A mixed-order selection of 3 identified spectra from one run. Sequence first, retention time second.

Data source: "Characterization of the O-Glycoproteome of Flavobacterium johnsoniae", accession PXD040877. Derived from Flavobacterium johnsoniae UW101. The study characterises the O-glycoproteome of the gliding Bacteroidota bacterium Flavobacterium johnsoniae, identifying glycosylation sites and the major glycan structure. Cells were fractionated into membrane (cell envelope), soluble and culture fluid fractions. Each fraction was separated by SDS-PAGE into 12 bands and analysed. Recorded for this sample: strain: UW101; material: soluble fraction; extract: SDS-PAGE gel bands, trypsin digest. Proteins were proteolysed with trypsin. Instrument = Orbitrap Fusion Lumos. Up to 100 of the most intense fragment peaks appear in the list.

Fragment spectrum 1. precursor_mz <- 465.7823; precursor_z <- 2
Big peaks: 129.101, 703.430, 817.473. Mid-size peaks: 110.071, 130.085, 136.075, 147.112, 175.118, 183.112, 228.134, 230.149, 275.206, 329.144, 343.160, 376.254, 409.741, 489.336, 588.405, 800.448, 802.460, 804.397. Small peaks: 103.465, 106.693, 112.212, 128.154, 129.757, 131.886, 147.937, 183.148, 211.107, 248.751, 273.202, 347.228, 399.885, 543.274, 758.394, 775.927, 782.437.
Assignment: INDVLTKK (0.99)
Assignments: 129.101 (y1-H2O), 130.085 (y1-NH3), 147.112 (y1), 211.107 (b2-NH3), 228.134 (b2), 230.149 (TK internal), 275.206 (y2), 329.144 (NDV internal), 343.160 (b3), 376.254 (y3), 489.336 (y4), 588.405 (y5), 703.430 (y6), 800.448 (y7-NH3), 817.473 (y7)
tR = 20.9 min

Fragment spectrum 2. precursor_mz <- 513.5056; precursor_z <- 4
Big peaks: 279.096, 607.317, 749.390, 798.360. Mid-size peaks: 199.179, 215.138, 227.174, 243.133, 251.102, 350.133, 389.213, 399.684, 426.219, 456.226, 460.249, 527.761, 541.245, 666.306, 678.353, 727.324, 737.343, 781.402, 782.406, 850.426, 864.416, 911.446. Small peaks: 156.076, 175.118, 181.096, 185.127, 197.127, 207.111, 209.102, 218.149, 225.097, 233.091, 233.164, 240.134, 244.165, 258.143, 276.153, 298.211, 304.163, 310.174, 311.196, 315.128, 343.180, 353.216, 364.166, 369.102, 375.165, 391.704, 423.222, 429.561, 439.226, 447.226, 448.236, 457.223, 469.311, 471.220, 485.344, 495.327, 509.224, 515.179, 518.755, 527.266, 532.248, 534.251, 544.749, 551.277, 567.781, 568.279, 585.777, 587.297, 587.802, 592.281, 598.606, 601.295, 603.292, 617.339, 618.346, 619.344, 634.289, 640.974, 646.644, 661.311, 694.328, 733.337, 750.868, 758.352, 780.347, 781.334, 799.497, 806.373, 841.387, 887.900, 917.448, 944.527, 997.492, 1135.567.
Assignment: IKQHSHN(+0.98)AHFLADQFEK (0.85) or IKQ(+0.98)HSHNAHFLADQFEK (0.05)
Assignments for the leading candidate: 258.143 (y2-H2O), 276.153 (y2), 353.216 (b3-NH3), 423.222 (y3), 518.755 (b9-H2O(2+)), 527.761 (b9(2+)), 534.251 (y4-NH3), 551.277 (y4), 567.781 (y9(2+)), 568.279 (y9(2+)+i), 601.295 (b10(2+)), 646.644 (y16(3+)), 666.306 (y5), 737.343 (y6), 750.868 (b13(2+)), 841.387 (y14(2+)), 850.426 (y7), 917.448 (b8), 997.492 (y8)
tR = 23.8 min

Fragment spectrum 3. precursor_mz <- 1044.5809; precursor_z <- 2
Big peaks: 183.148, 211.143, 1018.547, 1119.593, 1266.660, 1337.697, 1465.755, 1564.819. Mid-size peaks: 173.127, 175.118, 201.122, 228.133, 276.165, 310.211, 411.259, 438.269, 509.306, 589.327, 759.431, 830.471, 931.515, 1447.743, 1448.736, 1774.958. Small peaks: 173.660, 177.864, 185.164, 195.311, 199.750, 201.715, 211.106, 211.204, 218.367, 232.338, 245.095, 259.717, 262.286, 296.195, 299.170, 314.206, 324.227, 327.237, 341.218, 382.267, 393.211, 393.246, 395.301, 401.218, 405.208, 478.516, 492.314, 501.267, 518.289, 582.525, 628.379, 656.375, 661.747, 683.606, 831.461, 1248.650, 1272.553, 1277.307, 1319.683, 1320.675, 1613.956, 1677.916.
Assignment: SLLPIVQAFTSTAGIAIETR (0.99)
Assignments: 173.127 (a2), 175.118 (y1), 183.148 (LP-CO internal), 201.122 (b2), 211.143 (LP internal), 228.133 (VQ internal), 276.165 (y2), 296.195 (b3-H2O), 299.170 (VQA internal), 310.211 (PIV internal), 314.206 (b3), 324.227 (LLP internal), 341.218 (IVQ internal), 393.246 (b4-H2O), 405.208 (y3), 411.259 (b4), 438.269 (PIVQ internal), 501.267 (y4-NH3), 509.306 (PIVQA internal), 518.289 (y4), 589.327 (y5), 656.375 (PIVQAF internal), 759.431 (y7), 830.471 (y8), 931.515 (y9), 1018.547 (y10), 1119.593 (y11), 1248.650 (y12-H2O), 1266.660 (y12), 1319.683 (y13-H2O), 1320.675 (y13-NH3), 1337.697 (y13), 1447.743 (y14-H2O), 1448.736 (y14-NH3), 1465.755 (y14), 1564.819 (y15), 1677.916 (y16), 1774.958 (y17)
tR = 50.8 min